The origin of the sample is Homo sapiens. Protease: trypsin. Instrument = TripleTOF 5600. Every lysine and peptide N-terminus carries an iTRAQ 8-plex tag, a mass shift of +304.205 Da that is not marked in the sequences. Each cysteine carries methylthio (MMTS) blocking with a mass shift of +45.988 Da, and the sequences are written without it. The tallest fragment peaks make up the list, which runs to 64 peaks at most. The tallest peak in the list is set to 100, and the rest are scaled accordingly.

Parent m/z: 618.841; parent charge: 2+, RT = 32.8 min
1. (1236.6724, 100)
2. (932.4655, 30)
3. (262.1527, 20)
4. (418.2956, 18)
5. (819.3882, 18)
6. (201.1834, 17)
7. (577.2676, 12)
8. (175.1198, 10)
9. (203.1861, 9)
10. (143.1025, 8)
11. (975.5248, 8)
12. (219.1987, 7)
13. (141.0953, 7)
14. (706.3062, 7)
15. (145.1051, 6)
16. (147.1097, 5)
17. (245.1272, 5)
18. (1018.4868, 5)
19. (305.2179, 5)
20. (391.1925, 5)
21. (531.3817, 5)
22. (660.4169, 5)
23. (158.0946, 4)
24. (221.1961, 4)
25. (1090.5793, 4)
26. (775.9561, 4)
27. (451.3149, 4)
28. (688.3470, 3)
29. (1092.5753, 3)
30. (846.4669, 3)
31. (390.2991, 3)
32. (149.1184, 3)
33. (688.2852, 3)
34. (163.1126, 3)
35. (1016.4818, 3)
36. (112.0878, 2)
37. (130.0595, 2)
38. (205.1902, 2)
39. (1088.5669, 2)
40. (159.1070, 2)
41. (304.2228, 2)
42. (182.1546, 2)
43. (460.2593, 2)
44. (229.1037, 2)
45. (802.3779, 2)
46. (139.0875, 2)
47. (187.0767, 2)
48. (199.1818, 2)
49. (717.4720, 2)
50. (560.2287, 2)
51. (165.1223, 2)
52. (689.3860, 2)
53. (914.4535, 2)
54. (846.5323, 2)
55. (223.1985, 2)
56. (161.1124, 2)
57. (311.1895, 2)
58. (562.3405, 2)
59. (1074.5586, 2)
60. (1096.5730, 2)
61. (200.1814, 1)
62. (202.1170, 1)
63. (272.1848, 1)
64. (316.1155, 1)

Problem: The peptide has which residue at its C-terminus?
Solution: It is arginine (R).

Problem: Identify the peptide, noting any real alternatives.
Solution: {"LLEGEESR": "99%"}

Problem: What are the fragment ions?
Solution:
m/z 175.1198: y(1)
m/z 262.1527: y(2)
m/z 391.1925: y(3)
m/z 577.2676: y(5)
m/z 706.3062: y(6)
m/z 819.3882: y(7)
m/z 418.2956: b(1)
m/z 531.3817: b(2)
m/z 660.4169: b(3)
m/z 975.5248: b(6)
m/z 158.0946: y(1)-NH3
m/z 245.1272: y(2)-NH3
m/z 560.2287: y(5)-NH3
m/z 688.2852: y(6)-H2O
m/z 390.2991: a(1)
m/z 1236.6724: precursor
m/z 316.1155: internal EGE
m/z 112.0878: R-NH3 immonium

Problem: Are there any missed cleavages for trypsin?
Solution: Count: 0.